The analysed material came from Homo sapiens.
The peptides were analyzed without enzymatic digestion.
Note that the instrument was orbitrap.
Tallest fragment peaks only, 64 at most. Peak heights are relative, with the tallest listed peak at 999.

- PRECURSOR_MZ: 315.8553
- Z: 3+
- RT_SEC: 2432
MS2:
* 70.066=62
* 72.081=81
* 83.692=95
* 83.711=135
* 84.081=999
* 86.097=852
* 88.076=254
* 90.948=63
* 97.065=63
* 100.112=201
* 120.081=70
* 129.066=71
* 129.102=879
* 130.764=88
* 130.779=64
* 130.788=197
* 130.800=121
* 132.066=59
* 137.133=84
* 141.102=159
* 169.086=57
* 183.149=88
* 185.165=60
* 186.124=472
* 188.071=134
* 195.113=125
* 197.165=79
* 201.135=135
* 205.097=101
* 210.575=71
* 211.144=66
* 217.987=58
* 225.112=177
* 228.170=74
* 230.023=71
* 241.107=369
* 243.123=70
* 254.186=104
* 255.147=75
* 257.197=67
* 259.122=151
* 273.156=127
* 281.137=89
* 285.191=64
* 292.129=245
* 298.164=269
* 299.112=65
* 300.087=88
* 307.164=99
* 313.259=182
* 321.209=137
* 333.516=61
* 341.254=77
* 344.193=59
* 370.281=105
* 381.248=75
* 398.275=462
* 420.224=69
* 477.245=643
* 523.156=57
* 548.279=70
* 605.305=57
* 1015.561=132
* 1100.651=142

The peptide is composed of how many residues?
It contains 9 residues.

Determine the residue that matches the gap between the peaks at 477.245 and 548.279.
Peak-to-peak difference 71.034; matches alanine (A), residue mass 71.037.

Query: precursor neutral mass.
The calculation (m/z − 1.00728) × 3 returns 944.544 Da.

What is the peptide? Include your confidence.
KVIGAGKSW
Reliability: very strong

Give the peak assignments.
84.081: Imm-K-NH3, 86.097: Imm-L/I, 477.245: y4, 398.275: b4, 292.129: y2, 313.259: a3, 273.156: y8 3+, 370.281: a4, 205.097: y1, 72.081: Imm-V, 341.254: b3, 381.248: b4-NH3, 228.170: b2, 548.279: y5, 420.224: y3, 211.144: b2-NH3, 344.193: AGKS internal, 605.305: y6